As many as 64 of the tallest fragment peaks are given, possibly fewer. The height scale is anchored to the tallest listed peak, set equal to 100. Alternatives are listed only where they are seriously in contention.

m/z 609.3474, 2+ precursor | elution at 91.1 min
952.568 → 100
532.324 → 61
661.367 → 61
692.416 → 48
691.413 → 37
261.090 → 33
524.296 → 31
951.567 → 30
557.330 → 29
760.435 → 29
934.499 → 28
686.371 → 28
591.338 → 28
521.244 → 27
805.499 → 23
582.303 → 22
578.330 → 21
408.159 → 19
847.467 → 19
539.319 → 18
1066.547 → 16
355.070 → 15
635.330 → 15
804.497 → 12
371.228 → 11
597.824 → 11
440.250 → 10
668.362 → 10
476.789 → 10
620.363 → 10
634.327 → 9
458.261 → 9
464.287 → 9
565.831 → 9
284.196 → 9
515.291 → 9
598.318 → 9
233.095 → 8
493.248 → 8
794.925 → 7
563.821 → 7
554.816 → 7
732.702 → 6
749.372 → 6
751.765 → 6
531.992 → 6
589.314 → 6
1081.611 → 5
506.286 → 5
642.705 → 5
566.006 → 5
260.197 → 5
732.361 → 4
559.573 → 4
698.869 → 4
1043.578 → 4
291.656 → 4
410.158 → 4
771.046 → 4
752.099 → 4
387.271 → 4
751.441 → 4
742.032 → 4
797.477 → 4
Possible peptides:
1) GILSSVQ[+0.9840]PFLR (very strong)
Calculated mass: 1216.6816 Da
Matched intensity: 35%
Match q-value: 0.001
Marked peaks: 532.324 is y4, 661.367 is y5, 524.296 is y9++, 557.330 is b6, 760.435 is y6, 934.499 is y8, 686.371 is b7, 847.467 is y7, 539.319 is b6-H2O, 371.228 is b4, 440.250 is b5-H2O, 668.362 is b7-H2O, 458.261 is b5, 284.196 is b3, 1043.578 is b10

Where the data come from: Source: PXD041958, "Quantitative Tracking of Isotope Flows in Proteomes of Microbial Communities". Sample details: organism: acid mine drainage microbial community; material: biofilm; time: time point 0; setting: laboratory bioreactor, 40 °C, aerobic. Cleaved with trypsin. The spectra come from LTQ Orbitrap Velos, and fragmentation was by CID.